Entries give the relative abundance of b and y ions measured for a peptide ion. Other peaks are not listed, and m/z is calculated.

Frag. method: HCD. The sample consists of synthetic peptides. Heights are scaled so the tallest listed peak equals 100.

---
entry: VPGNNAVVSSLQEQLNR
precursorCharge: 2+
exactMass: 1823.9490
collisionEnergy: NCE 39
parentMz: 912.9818
msms:
  - {mz: 1173.622, intensity: 100, ann: "y(10)"}
  - {mz: 1074.554, intensity: 87, ann: "y(9)"}
  - {mz: 1272.691, intensity: 45, ann: "y(11)"}
  - {mz: 175.119, intensity: 28, ann: "y(1)"}
  - {mz: 1343.728, intensity: 26, ann: "y(12)"}
  - {mz: 987.522, intensity: 24, ann: "y(8)"}
  - {mz: 530.305, intensity: 22, ann: "y(4)"}
  - {mz: 553.273, intensity: 18, ann: "b(6)"}
  - {mz: 289.162, intensity: 15, ann: "y(2)"}
  - {mz: 197.128, intensity: 11, ann: "b(2)"}
  - {mz: 659.347, intensity: 10, ann: "y(5)"}
  - {mz: 787.406, intensity: 10, ann: "y(6)"}
  - {mz: 1457.771, intensity: 10, ann: "y(13)"}
  - {mz: 900.490, intensity: 9, ann: "y(7)"}
  - {mz: 652.341, intensity: 7, ann: "b(7)"}
  - {mz: 1628.835, intensity: 7, ann: "y(15)"}

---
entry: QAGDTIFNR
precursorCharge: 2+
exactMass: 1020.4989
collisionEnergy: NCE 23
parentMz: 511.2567
msms:
  - {mz: 436.230, intensity: 100, ann: "y(3)"}
  - {mz: 549.314, intensity: 36, ann: "y(4)"}
  - {mz: 822.410, intensity: 33, ann: "y(7)"}
  - {mz: 650.362, intensity: 30, ann: "y(5)"}
  - {mz: 289.162, intensity: 21, ann: "y(2)"}
  - {mz: 200.103, intensity: 17, ann: "b(2)"}
  - {mz: 175.119, intensity: 7, ann: "y(1)"}
  - {mz: 893.448, intensity: 7, ann: "y(8)"}
  - {mz: 765.389, intensity: 5, ann: "y(6)"}
  - {mz: 372.151, intensity: 3, ann: "b(4)"}
  - {mz: 257.124, intensity: 2, ann: "b(3)"}
  - {mz: 325.685, intensity: 2, ann: "y(5)^2"}
  - {mz: 411.709, intensity: 2, ann: "y(7)^2"}
  - {mz: 447.227, intensity: 1, ann: "y(8)^2"}
  - {mz: 473.199, intensity: 1, ann: "b(5)"}
  - {mz: 586.283, intensity: 1, ann: "b(6)"}

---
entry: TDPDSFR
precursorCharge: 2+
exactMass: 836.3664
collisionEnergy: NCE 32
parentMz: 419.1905
msms:
  - {mz: 621.299, intensity: 100, ann: "y(5)"}
  - {mz: 524.246, intensity: 66, ann: "y(4)"}
  - {mz: 311.153, intensity: 62, ann: "y(5)^2"}
  - {mz: 409.219, intensity: 58, ann: "y(3)"}
  - {mz: 217.082, intensity: 21, ann: "b(2)"}
  - {mz: 175.119, intensity: 11, ann: "y(1)"}
  - {mz: 322.187, intensity: 4, ann: "y(2)"}
  - {mz: 736.326, intensity: 2, ann: "y(6)"}

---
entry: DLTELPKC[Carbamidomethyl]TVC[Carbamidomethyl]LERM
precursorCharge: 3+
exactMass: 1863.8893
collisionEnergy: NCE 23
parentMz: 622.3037
msms:
  - {mz: 647.309, intensity: 100, ann: "y(10)^2"}
  - {mz: 818.896, intensity: 93, ann: "y(13)^2"}
  - {mz: 708.317, intensity: 61, ann: "y(5)"}
  - {mz: 703.851, intensity: 37, ann: "y(11)^2"}
  - {mz: 768.373, intensity: 37, ann: "y(12)^2"}
  - {mz: 229.118, intensity: 30, ann: "b(2)"}
  - {mz: 354.662, intensity: 17, ann: "y(5)^2"}
  - {mz: 572.293, intensity: 15, ann: "b(5)"}
  - {mz: 330.166, intensity: 14, ann: "b(3)"}
  - {mz: 459.209, intensity: 14, ann: "b(4)"}
  - {mz: 548.286, intensity: 14, ann: "y(4)"}
  - {mz: 435.202, intensity: 8, ann: "y(3)"}
  - {mz: 529.763, intensity: 7, ann: "b(9)^2"}
  - {mz: 1058.519, intensity: 7, ann: "b(9)"}
  - {mz: 579.297, intensity: 5, ann: "b(10)^2"}
  - {mz: 150.058, intensity: 4, ann: "y(1)"}
  - {mz: 807.385, intensity: 4, ann: "y(6)"}
  - {mz: 306.159, intensity: 3, ann: "y(2)"}
  - {mz: 404.196, intensity: 3, ann: "y(6)^2"}
  - {mz: 598.783, intensity: 3, ann: "y(9)^2"}
  - {mz: 1157.587, intensity: 3, ann: "b(10)"}
  - {mz: 274.647, intensity: 2, ann: "y(4)^2"}
  - {mz: 659.312, intensity: 2, ann: "b(11)^2"}
  - {mz: 479.239, intensity: 1, ann: "b(8)^2"}
  - {mz: 908.433, intensity: 1, ann: "y(7)"}
  - {mz: 957.471, intensity: 1, ann: "b(8)"}

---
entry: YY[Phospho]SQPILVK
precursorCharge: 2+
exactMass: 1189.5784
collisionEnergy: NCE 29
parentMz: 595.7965
msms:
  - {mz: 784.493, intensity: 100, ann: "y(7)"}
  - {mz: 569.402, intensity: 84, ann: "y(5)"}
  - {mz: 407.100, intensity: 75, ann: "b(2)"}
  - {mz: 1027.522, intensity: 43, ann: "y(8)"}
  - {mz: 147.113, intensity: 41, ann: "y(1)"}
  - {mz: 246.181, intensity: 33, ann: "y(2)"}
  - {mz: 622.191, intensity: 30, ann: "b(4)"}
  - {mz: 359.265, intensity: 26, ann: "y(3)"}
  - {mz: 832.328, intensity: 20, ann: "b(6)"}
  - {mz: 494.132, intensity: 17, ann: "b(3)"}
  - {mz: 945.412, intensity: 15, ann: "b(7)"}
  - {mz: 697.461, intensity: 4, ann: "y(6)"}
  - {mz: 719.244, intensity: 4, ann: "b(5)"}
  - {mz: 1044.480, intensity: 4, ann: "b(8)"}